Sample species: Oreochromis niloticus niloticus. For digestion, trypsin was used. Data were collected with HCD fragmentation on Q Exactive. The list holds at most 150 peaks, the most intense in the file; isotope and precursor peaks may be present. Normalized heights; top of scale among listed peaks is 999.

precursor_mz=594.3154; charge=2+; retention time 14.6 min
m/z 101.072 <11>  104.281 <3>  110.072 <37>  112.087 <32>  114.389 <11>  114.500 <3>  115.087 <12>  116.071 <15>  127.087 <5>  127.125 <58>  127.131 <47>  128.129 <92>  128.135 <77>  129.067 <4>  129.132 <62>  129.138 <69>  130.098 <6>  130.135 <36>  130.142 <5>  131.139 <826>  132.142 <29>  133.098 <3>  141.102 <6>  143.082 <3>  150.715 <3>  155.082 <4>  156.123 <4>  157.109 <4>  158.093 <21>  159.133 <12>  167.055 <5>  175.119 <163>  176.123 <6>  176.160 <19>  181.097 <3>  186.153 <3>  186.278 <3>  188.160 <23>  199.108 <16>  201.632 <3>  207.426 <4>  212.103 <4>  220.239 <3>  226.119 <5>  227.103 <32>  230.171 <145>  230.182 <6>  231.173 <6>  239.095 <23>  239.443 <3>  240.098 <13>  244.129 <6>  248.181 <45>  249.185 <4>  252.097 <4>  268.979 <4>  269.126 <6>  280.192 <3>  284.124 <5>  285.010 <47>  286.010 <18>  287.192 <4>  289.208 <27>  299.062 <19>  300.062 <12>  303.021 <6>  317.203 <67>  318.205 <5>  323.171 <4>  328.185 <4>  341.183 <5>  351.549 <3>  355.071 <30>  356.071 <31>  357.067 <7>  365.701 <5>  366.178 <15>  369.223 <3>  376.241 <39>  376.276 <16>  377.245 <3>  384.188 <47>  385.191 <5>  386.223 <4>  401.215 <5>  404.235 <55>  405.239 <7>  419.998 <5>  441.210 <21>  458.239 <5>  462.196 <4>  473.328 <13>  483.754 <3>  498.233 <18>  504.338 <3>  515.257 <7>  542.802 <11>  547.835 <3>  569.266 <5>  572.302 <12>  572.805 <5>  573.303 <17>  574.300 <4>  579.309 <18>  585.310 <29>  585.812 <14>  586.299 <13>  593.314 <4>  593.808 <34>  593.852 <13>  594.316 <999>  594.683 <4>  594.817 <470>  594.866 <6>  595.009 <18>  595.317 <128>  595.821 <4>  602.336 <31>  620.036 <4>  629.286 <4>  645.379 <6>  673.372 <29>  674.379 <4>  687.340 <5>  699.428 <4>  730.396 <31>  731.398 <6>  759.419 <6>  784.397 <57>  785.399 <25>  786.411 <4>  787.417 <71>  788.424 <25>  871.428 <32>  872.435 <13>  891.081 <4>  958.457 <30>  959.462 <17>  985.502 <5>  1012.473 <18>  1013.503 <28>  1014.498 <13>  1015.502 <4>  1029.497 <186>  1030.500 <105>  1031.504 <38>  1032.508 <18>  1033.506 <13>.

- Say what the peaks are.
  175.119,y1
401.215,y3
458.239,y4
515.257,y5
586.299,y6
687.340,y7
784.397,y8
871.428,y9
317.203,b1
404.235,b2
602.336,b4
673.372,b5
730.396,b6
787.417,b7
1013.503,b9
157.109,y1-H2O
158.093,y1-NH3
384.188,y3-NH3
441.210,y4-NH3
498.233,y5-NH3
569.266,y6-NH3
386.223,b2-H2O
289.208,a1
376.241,a2
645.379,a5
759.419,a7
585.310,prec-H2O^2+
594.316,prec^2+
101.072,int. AG-CO
127.087,int. GP-CO
129.067,int. AG
155.082,int. GP
181.097,int. PT-H2O
199.108,int. PT
212.103,int. GGP
227.103,int. PE
284.124,int. GPE
112.087,immonium R-NH3
230.171,whole tag
127.125,tag reporter
127.131,tag reporter
128.129,tag reporter
128.135,tag reporter
129.132,tag reporter
129.138,tag reporter
130.135,tag reporter
130.142,tag reporter
131.139,tag reporter
132.142,tag reporter isotope
176.123,y1 isotope
231.173,whole tag isotope
318.205,b1 isotope
377.245,a2 isotope
385.191,y3-NH3 isotope
405.239,b2 isotope
585.812,prec-H2O^2+ isotope
594.817,prec^2+ isotope
595.317,prec^2+ 2nd isotope
595.821,prec^2+ 3rd isotope
674.379,b5 isotope
731.398,b6 isotope
785.399,y8 isotope
788.424,b7 isotope
872.435,y9 isotope
1014.498,b9 isotope
1015.502,b9 2nd isotope

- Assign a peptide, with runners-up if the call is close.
  [TMT6plex]-SSPTAGGPER
Reliability: confident